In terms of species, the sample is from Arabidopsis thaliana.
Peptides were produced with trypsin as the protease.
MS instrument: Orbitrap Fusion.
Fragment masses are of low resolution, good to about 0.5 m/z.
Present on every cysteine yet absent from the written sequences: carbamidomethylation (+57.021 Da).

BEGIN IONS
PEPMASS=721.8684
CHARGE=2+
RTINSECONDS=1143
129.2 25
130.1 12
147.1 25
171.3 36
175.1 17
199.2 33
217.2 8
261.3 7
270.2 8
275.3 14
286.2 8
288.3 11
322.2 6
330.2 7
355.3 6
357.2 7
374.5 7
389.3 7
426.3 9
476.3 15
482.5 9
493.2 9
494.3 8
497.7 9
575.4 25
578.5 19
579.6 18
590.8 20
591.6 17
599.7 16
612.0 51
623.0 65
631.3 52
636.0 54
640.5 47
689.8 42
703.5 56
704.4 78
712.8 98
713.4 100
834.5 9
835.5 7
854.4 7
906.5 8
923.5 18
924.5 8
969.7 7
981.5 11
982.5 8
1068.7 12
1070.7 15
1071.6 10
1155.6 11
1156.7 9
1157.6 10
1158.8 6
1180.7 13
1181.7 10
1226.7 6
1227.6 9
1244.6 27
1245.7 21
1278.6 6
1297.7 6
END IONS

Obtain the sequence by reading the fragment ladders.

Precursor (2+) at m/z 721.8684: neutral mass 1441.722 Da.

y ions: C-terminus first, starting mass water plus a proton (19.018):
y1 147.1: +128.1 = K/Q
y2 275.3: +128.2 = K/Q
y3 389.3: +114.0 = N
y4 476.3: +87.0 = S
y5 575.4: +99.1 = V
y? 923.5: +348.1 = an unread stretch
y? 1070.7: +147.2 = tentatively F, or M(+15.99)
y? 1157.6: +86.9 = S
y? 1244.6: +87.0 = S
The whole peptide (MH+) lies 198.1 above the last y ion, matching a mass that would fit P + T, or V + V

Reading the b ions from the N-terminus, with a proton (1.007) as the start:
b2 199.2: +198.2 = a mass that would fit P + T, or V + V
b3 286.2: +87.0 = S

Reading, N- to C-terminus: [gap 198.2]SS[gap 147.2][gap 348.1]VSN(K/Q)(K/Q) (unresolved stretches are given as masses).

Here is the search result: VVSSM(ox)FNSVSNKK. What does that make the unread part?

VV weighs 198.137, for the gap of 198.2.
M(ox) weighs 147.035, for the gap of 147.2.
FNS weighs 348.143, for the gap of 348.1.
Total: 1441.724 Da calculated, 1441.722 Da from the precursor.

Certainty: firm
Fragment annotation: y1 (147.1), y2 (275.3), y3 (389.3), y4 (476.3), y5 (575.4), y8 (923.5), y9 (1070.7), y10 (1157.6), y11 (1244.6), y11++ (623.0), b2 (199.2), b3 (286.2), y1-H2O (129.2), y8-NH3 (906.5), y11-H2O (1226.7), y11-NH3 (1227.6), b4-H2O (355.3), b12-H2O (1278.6), a2 (171.3), p-H2O++ (712.8), y8 isotope (924.5), y9 isotope (1071.6), y10 isotope (1158.8), y11 isotope (1245.7)